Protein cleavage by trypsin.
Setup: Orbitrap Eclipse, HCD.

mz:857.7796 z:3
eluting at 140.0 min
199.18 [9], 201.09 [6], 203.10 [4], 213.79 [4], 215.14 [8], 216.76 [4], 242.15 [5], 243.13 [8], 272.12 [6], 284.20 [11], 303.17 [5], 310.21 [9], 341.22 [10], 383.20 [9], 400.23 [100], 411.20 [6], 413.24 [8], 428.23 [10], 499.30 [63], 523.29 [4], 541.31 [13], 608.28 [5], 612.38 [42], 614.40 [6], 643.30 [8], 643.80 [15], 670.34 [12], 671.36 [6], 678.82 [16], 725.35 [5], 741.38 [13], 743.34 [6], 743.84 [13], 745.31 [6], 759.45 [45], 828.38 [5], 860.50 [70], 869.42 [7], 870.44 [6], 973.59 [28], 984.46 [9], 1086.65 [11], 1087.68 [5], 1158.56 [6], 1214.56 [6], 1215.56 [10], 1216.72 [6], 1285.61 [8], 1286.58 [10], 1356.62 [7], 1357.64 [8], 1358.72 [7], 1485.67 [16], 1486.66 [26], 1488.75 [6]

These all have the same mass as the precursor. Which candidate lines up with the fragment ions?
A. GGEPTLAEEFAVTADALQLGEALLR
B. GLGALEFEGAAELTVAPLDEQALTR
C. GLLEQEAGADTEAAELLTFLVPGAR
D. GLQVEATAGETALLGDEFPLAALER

C
The b and y ion matches total 0 for A, 0 for B, 18 for C and 1 for D.

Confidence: high, 99%
Peaks accounted for: y3 +GAR = 303.17, y4 +P = 400.23, y5 +V = 499.30, y6 +L = 612.38, y7 +F = 759.45, y8 +T = 860.50, y9 +L = 973.59, y10 +L = 1086.65, b3 +GLL = 284.20, b4 +E = 413.24, b6 +QE = 670.34, b7 +A = 741.38, b9 +GA = 869.42, b10 +D = 984.46, b12 +TE = 1214.56, b13 +A = 1285.61, b14 +A = 1356.62, b15 +E = 1485.67, y4-NH3 = 383.20, b5-H2O = 523.29, internal EA = 201.09, internal LT = 215.14, internal LE = 243.13, internal EAA = 272.12, internal LVP = 310.21, b15 13C = 1486.66